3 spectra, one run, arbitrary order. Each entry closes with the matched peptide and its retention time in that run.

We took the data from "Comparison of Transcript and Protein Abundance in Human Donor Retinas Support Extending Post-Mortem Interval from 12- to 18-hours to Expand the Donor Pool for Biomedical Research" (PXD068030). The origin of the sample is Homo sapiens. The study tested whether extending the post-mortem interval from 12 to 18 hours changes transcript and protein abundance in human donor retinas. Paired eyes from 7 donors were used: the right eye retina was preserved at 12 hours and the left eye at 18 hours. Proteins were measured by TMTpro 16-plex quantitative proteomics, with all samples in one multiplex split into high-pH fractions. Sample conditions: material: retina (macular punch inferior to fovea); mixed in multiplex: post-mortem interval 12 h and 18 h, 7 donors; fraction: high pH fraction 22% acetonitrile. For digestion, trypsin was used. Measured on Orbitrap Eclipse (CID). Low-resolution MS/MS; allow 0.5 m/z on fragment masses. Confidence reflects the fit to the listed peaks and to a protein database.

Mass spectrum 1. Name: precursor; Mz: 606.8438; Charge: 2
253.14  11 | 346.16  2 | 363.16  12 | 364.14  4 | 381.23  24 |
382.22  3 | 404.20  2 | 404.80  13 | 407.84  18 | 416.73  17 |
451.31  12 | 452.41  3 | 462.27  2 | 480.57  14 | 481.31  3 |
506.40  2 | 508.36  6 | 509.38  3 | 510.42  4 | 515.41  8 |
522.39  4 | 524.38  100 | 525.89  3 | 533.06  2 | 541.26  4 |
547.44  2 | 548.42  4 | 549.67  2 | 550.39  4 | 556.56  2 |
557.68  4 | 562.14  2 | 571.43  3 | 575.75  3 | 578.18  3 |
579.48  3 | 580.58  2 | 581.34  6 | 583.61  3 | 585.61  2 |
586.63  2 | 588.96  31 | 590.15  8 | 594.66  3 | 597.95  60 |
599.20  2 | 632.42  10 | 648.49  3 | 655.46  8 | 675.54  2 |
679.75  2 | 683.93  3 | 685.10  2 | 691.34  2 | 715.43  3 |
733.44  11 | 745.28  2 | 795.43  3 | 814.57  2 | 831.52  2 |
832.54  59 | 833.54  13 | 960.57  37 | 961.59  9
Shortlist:
  (tmtpro)-LDVTVQSF | almost certain
Labelled peaks: 253.14 y2; 381.23 y3; 581.34 y5; 795.43 y7; 632.42 b3; 733.44 b4; 832.54 b5; 960.57 b6; 363.16 y3-18; 462.27 y4-18; 515.41 b2-18; 715.43 b4-18; 814.57 b5-18; 597.95 parent-18^2; 382.22 y3 M+1; 833.54 b5 M+1; 961.59 b6 M+1
tR = 77.6 min

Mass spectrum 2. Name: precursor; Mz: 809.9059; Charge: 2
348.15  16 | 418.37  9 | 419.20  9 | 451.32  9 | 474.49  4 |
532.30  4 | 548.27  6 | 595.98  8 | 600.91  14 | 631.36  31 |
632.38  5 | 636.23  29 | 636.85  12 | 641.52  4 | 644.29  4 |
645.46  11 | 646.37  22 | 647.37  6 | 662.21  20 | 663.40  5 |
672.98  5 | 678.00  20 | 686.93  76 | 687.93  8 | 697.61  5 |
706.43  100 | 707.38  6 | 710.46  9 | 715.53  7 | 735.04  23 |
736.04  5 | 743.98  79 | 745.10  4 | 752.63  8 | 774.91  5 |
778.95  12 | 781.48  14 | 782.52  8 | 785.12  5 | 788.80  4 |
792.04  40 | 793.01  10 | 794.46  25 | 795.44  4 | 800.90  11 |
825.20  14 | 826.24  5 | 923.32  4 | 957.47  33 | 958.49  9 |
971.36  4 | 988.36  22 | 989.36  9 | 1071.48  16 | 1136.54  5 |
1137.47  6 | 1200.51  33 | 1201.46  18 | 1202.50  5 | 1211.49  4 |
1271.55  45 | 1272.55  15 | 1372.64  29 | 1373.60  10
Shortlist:
  (tmtpro)-INVYYNEATGGN | almost certain
Labelled peaks: 348.15 y4; 419.20 y5; 548.27 y6; 662.21 y7; 825.20 y8; 988.36 y9; 1201.46 y11; 418.37 b1; 532.30 b2; 631.36 b3; 794.46 b4; 957.47 b5; 1071.48 b6; 1200.51 b7; 1271.55 b8; 1372.64 b9; 644.29 y7-18; 971.36 y9-17; 800.90 parent-18^2; 632.38 b3 M+1; 663.40 y7 M+1; 795.44 b4 M+1; 826.24 y8 M+1; 958.49 b5 M+1; 989.36 y9 M+1; 1202.50 y11 M+1; 1272.55 b8 M+1; 1373.60 b9 M+1
tR = 63.3 min

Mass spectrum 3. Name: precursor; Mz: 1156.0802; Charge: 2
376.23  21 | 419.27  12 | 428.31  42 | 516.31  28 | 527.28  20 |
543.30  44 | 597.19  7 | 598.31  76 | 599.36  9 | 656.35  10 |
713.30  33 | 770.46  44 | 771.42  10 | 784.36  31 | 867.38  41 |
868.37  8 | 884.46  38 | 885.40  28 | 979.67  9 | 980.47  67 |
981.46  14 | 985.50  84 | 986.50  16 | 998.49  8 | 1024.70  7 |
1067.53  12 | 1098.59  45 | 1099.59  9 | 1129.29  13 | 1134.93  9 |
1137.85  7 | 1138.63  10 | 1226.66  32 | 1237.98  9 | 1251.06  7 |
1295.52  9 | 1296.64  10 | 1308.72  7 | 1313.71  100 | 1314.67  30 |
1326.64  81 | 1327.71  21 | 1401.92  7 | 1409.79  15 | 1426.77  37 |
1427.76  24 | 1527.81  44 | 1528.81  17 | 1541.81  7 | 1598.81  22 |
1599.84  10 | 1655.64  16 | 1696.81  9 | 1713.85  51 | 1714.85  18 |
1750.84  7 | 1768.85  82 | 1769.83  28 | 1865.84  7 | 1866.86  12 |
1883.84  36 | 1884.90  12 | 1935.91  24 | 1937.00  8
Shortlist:
  (tmtpro)-AC(triox)ADATLSQITNNIDPVGR | highly likely
Labelled peaks: 428.31 y4; 543.30 y5; 656.35 y6; 770.46 y7; 884.46 y8; 985.50 y9; 1098.59 y10; 1226.66 y11; 1313.71 y12; 1426.77 y13; 1527.81 y14; 1598.81 y15; 1713.85 y16; 1935.91 y18; 376.23 b1; 527.28 b2; 598.31 b3; 713.30 b4; 784.36 b5; 885.40 b6; 998.49 b7; 1326.64 b10; 1541.81 b12; 1768.85 b14; 1883.84 b15; 1296.64 y12-17; 1696.81 y16-17; 867.38 b6-18; 980.47 b7-18; 1067.53 b8-18; 1308.72 b10-18; 1750.84 b14-18; 1865.84 b15-18; 1866.86 b15-17; 1409.79 y13-17 or b11-18; 599.36 b3 M+1; 771.42 y7 M+1; 981.46 b7-18 M+1; 986.50 y9 M+1; 1099.59 y10 M+1; 1314.67 y12 M+1; 1327.71 b10 M+1; 1528.81 y14 M+1; 1599.84 y15 M+1; 1714.85 y16 M+1; 1769.83 b14 M+1; 1884.90 b15 M+1; 1937.00 y18 M+1
tR = 88.9 min